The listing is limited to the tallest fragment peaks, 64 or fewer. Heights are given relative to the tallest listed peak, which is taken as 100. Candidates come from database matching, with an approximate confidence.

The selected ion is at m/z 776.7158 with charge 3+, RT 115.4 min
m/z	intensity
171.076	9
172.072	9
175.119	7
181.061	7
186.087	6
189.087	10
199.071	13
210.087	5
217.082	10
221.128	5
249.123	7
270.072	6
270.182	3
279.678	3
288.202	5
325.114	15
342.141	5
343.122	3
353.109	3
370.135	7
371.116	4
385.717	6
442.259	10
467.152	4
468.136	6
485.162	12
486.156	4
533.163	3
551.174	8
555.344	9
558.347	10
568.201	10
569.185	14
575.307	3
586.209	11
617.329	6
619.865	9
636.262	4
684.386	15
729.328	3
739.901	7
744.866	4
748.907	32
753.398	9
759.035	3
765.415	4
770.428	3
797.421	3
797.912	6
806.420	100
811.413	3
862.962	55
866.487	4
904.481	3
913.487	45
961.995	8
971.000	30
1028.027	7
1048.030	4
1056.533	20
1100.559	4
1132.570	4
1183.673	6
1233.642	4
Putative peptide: ESGNDTIDEEELILPN(deam)RNLR [very likely, 95%]
Modified residues: deamidation on N16 | Molecular formula: C96H158N28O39 | Calculated mass: 2327.1241 Da | Intensity explained: 73% | Cleavages seen: 15 of 19 | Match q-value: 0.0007 | Protein: PHD finger protein 3 (PHF3, Q92576) | Position in protein: 96-115
Peak assignments: y13++ 806.420, y14++ 862.962, y15++ 913.487, y12++ 748.907, y16++ 971.000, y18++ 1056.533, y11++ 684.386, b2-H2O 199.071, b5-H2O 485.162, b6-H2O 586.209, y4 558.347, y7++ 442.259, a2 189.087, b2 217.082, y10++ 619.865, int(GN) 172.072, y9++ 555.344, y6-NH3 753.398, y16-H2O++ 961.995, y1 175.119, y12-H2O++ 739.901, b4-H2O 370.135, y17++ 1028.027, y6++ 385.717, y13-NH3++ 797.912, y2 288.202, y7-NH3 866.487, b4-NH3 371.116, y13-H2O++ 797.421, y15-H2O++ 904.481, y4++ 279.678, y6 770.428

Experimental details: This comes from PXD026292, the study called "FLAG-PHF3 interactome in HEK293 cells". Organism: Homo sapiens. The study identifies PHF3 as a reader of the phosphorylated RNA polymerase II C-terminal domain and a regulator of transcription and mRNA stability. This dataset maps the PHF3 interactome: FLAG-tagged PHF3 was transiently expressed in HEK293T cells and immunoprecipitated with anti-FLAG beads, with empty-vector immunoprecipitations as controls, across several independent experiments. Recorded for this sample: strain: HEK293T; material: cells (anti-FLAG immunoprecipitate); time: 48 h after transfection. Proteins were cut into peptides with trypsin. Instrument used: Q Exactive. Fragmentation used: HCD.